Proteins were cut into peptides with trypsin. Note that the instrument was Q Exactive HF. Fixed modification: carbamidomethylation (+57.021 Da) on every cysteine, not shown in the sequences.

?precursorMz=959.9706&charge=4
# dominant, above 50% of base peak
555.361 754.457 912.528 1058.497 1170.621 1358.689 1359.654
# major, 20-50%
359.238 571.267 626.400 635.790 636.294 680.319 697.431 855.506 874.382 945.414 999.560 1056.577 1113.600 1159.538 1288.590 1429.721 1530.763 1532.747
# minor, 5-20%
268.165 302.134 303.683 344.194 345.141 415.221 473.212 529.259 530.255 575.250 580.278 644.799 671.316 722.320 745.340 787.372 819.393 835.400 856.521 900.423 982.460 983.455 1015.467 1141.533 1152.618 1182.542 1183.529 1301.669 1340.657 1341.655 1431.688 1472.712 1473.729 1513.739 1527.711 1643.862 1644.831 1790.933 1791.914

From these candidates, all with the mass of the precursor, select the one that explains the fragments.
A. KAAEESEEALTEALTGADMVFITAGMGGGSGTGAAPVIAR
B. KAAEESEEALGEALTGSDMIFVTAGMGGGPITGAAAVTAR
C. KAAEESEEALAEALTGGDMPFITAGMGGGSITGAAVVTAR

Answer: A

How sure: almost certain, 99%
Marked peaks: int APV = 268.165, int TEA = 302.134, int TGAD = 345.141, y3 = 359.238, int EALT = 415.221, b9++ = 473.212, b5 = 529.259, y5 = 555.361, b11-H2O++ = 571.267, b11++ = 580.278, y6 = 626.400, b12-H2O++ = 635.790, b12-NH3++ = 636.294, b12++ = 644.799, b13-H2O++ = 671.316, b13++ = 680.319, y7 = 697.431, b7 = 745.340, y8 = 754.457, b15++ = 787.372, y9 = 855.506, b8 = 874.382, b18-NH3++ = 900.423, y10 = 912.528, b9 = 945.414, y11 = 999.560, b20-NH3++ = 1015.467, y12 = 1056.577, b10 = 1058.497, y13 = 1113.600, b11-H2O = 1141.533, y14-H2O = 1152.618, b11 = 1159.538, y14 = 1170.621, b12 = 1288.590, y15 = 1301.669, y16-H2O = 1340.657, y16-NH3 = 1341.655, y16 = 1358.689, y17 = 1429.721, b14 = 1472.712, y32-NH3++ = 1473.729, y18-NH3 = 1513.739, y18 = 1530.763, y19 = 1643.862, y20 = 1790.933